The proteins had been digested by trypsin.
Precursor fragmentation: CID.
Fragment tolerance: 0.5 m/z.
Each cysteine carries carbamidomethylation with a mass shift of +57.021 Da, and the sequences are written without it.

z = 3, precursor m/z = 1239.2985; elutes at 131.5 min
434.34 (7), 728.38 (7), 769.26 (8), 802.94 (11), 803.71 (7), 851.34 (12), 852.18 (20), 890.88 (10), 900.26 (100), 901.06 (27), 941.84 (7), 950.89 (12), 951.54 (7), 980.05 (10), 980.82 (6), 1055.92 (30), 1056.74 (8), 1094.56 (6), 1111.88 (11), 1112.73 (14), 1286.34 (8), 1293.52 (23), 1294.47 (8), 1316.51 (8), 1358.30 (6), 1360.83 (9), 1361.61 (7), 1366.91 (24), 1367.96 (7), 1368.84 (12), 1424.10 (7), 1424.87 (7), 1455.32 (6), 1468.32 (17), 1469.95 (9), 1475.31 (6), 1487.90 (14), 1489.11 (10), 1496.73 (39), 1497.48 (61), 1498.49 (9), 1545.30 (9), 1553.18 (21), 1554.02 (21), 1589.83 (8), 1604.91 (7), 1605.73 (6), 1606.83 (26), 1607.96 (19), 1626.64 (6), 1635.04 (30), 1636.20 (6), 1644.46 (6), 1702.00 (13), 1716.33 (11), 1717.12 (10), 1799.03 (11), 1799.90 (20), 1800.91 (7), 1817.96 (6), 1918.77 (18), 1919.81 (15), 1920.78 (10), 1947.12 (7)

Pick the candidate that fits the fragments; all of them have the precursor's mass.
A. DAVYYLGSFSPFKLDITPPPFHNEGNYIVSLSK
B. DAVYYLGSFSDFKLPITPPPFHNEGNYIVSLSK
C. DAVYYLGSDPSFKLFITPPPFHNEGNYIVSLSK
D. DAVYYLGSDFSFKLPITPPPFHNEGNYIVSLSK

D, peptide DAVYYLGSDFSFKLPITPPPFHNEGNYIVSLSK. Matched b and y fragment ions: 19 for A, 22 for B, 19 for C and 24 for D.

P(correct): 0.99
Peaks accounted for: y4+ = 434.34 | y14++ = 802.94 | b8-H2O+ or y15++ = 851.34 | y16-H2O++ = 890.88 | y16++ = 900.26 | y20++ = 1111.88 | y23++ = 1293.52 | y12+ = 1360.83 | y24++ = 1366.91 | b24++ = 1368.84 | y25++ = 1424.10 | y27++ = 1496.73 | y28++ = 1553.18 | b14-NH3+ = 1589.83 | y14+ = 1604.91 | y14+ isotope = 1605.73 | b14+ = 1606.83 | b14+ isotope = 1607.96 | y15+ = 1702.00 | y30++ = 1716.33 | y16+ = 1799.03 | b16-NH3+ = 1799.90